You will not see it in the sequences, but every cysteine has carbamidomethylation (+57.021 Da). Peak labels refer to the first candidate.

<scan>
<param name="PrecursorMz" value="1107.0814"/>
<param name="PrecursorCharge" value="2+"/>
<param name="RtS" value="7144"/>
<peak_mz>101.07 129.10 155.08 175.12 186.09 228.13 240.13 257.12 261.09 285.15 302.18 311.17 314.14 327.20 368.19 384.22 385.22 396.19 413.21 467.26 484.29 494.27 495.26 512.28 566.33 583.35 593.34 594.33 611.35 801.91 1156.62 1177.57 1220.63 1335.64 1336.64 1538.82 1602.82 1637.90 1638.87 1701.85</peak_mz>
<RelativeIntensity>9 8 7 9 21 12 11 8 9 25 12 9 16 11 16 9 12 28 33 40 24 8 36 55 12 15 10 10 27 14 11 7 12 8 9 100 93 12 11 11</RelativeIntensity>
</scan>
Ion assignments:
y1 +R 175.12
y12 1220.63
y13 +D 1335.64
y16 +PGL 1602.82
y16 2+ 801.91
b3 +VGA 228.13
b4 +G 285.15
b5 +Q 413.21
b6 +V 512.28
b7 +V 611.35
y16-CH4SO 1538.82
b5-NH3 396.19
b6-H2O 494.27
b6-NH3 495.26
b7-H2O 593.34
b7-NH3 594.33
a2 129.10
a5 385.22
a6 484.29
a7 583.35
PG internal 155.08
GQ internal 186.09
AGQ internal 257.12
GAGQ internal 314.14
QVV internal 327.20
GQVV internal 384.22
immonium Q 101.07
y13 iso1 1336.64
Hits:
#1 VGAGQVVPGLDEGLLTM[Oxidation]ATGGVR (probable)
Formula: C94H161N27O32S | Precursor error: -1.8 ppm | Backbone bonds with an ion: 8 of 22 | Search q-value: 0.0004 | Taxon: Chlorella vulgaris | Neutral mass: 2212.148 Da | Order not shown by the fragments: V1-A3, P8-L10, E12-V22

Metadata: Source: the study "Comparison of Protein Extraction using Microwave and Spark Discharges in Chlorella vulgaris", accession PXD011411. Source species: Chlorella vulgaris. Sample conditions: material: whole cells; treatment: spark discharge; extract: pellet; time: directly processed. The protease used was trypsin. The mass spectrometer used was Q Exactive, with HCD as the fragmentation method.